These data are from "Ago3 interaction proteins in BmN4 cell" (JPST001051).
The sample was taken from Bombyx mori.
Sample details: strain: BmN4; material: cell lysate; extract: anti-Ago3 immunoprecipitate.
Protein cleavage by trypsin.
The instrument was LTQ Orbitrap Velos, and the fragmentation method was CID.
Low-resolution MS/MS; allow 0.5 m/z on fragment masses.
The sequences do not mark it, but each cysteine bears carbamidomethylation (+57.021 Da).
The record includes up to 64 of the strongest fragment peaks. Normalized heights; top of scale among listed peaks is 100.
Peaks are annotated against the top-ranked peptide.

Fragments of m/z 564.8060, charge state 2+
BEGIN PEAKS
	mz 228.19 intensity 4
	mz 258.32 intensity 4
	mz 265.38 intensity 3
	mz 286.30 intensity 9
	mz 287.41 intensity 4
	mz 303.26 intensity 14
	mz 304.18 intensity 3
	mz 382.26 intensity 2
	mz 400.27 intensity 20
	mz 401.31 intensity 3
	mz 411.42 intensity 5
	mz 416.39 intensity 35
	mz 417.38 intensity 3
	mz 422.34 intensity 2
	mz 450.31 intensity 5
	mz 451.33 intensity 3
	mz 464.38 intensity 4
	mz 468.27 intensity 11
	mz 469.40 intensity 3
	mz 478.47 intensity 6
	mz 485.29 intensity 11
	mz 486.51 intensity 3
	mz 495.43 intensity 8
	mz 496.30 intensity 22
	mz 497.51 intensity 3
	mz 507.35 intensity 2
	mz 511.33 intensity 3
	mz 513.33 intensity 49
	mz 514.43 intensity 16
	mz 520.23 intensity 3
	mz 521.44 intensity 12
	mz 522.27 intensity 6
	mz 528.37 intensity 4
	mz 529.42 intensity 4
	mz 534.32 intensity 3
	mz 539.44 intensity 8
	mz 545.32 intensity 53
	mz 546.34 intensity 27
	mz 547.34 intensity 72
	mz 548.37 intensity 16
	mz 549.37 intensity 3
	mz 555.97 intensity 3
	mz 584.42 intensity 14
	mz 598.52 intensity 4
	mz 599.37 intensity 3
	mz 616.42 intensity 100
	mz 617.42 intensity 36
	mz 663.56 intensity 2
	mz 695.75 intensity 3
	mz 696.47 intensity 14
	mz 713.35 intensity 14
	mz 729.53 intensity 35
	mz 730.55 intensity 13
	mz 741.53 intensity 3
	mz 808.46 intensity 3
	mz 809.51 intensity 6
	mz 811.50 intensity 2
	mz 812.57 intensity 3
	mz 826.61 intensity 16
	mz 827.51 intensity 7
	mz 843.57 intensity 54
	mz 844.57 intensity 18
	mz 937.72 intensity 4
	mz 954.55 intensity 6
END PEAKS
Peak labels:
ion	m/z
y2	303.26
y3	416.39
y4	545.32
y5	616.42
y6	729.53
y7	843.57
y7++	422.34
y9++	507.35
b3	286.30
b4	400.27
b5	513.33
b6	584.42
b7	713.35
b8	826.61
b9	954.55
y4-NH3	528.37
b4-H2O	382.26
b5-H2O	495.43
b5-NH3	496.30
b7-NH3	696.47
b8-H2O	808.46
b8-NH3	809.51
a3	258.32
b4 M+1	401.31
y3 M+1	417.38
b5 M+1	514.43
y5 M+1	617.42
y6 M+1	730.55
b8 M+1	827.51
y7 M+1	844.57
Peptide: DGLNLAEIQR (0.99)
Mods: none; Calculated monoisotopic mass: 1127.5935 Da; Bonds covered: 8 of 9; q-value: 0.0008; Neutral mass: 1127.597 Da